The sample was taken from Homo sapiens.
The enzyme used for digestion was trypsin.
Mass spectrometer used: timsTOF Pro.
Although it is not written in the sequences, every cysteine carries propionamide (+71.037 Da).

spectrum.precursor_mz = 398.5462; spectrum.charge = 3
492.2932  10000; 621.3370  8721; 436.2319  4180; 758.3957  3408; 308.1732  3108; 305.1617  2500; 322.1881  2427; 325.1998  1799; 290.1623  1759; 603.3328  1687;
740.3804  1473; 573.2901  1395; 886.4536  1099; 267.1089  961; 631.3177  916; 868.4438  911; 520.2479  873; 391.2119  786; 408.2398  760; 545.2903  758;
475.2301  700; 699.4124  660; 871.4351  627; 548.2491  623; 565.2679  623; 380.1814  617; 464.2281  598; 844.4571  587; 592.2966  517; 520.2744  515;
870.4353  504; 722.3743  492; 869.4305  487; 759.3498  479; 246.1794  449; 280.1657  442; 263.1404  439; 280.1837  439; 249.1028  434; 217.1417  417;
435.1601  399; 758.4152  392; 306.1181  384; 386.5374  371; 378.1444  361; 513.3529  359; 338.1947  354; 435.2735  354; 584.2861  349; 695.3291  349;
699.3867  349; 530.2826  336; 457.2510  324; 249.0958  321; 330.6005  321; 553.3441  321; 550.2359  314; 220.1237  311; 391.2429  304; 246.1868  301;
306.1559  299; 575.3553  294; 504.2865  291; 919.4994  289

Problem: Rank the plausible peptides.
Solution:
  HGLQHEGIFR (prob. 99%)

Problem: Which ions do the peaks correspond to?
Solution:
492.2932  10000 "y4"; 621.3370  8721 "y5"; 436.2319  4180 "b4"; 758.3957  3408 "y6"; 308.1732  3108 "b3"; 305.1617  2500 "y2-NH3"; 322.1881  2427 "y2"; 325.1998  1799 "?"; 290.1623  1759 "b3-H2O"; 603.3328  1687 "y5-H2O";
740.3804  1473 "y6-H2O"; 573.2901  1395 "b5"; 886.4536  1099 "y7"; 267.1089  961 "internal HE"; 631.3177  916 "?"; 868.4438  911 "y7-H2O"; 520.2479  873 "?"; 391.2119  786 "?"; 408.2398  760 "?"; 545.2903  758 "?";
475.2301  700 "?"; 699.4124  660 "?"; 871.4351  627 "?"; 548.2491  623 "?"; 565.2679  623 "?"; 380.1814  617 "b7++"; 464.2281  598 "?"; 844.4571  587 "?"; 592.2966  517 "?"; 520.2744  515 "y9-NH3++";
870.4353  504 "y7-NH3 iso1"; 722.3743  492 "?"; 869.4305  487 "y7-NH3"; 759.3498  479 "b7"; 246.1794  449 "?"; 280.1657  442 "?"; 263.1404  439 "?"; 280.1837  439 "?"; 249.1028  434 "?"; 217.1417  417 "?";
435.1601  399 "?"; 758.4152  392 "?"; 306.1181  384 "?"; 386.5374  371 "?"; 378.1444  361 "?"; 513.3529  359 "?"; 338.1947  354 "?"; 435.2735  354 "y3"; 584.2861  349 "?"; 695.3291  349 "?";
699.3867  349 "?"; 530.2826  336 "?"; 457.2510  324 "?"; 249.0958  321 "?"; 330.6005  321 "?"; 553.3441  321 "?"; 550.2359  314 "?"; 220.1237  311 "?"; 391.2429  304 "?"; 246.1868  301 "?";
306.1559  299 "?"; 575.3553  294 "?"; 504.2865  291 "?"; 919.4994  289 "?"

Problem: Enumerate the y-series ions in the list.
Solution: y2, y3, y4, y5, y6 and y7.

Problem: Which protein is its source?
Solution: SLIT-ROBO Rho GTPase-activating protein 2 (SRGAP2, O75044), residues 518 to 527.